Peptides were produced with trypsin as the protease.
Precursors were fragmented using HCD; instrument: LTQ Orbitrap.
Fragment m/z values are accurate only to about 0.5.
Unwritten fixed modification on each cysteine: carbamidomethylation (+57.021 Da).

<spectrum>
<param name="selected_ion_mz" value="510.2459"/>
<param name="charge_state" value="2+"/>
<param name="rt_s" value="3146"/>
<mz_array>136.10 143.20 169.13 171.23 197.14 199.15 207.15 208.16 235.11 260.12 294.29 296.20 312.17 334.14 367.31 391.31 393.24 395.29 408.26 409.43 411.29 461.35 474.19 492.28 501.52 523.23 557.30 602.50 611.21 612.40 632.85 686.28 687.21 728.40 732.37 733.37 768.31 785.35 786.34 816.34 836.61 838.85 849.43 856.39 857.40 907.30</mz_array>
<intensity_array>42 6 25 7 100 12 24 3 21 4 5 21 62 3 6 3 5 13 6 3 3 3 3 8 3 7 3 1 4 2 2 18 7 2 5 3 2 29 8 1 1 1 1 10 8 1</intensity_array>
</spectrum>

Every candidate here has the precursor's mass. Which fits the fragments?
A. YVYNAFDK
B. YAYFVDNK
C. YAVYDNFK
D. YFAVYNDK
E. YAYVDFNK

It is C, YAVYDNFK.

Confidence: near certain
Peak identities: a(2) (207.15) | b(2) (235.11) | y(2) (294.29) | b(3) (334.14) | y(6)++ (393.24) | y(3) (408.26) | y(4) (523.23) | y(5) (686.28) | y(5) M+1 (687.21) | y(6) (785.35) | y(6) M+1 (786.34) | y(7) (856.39)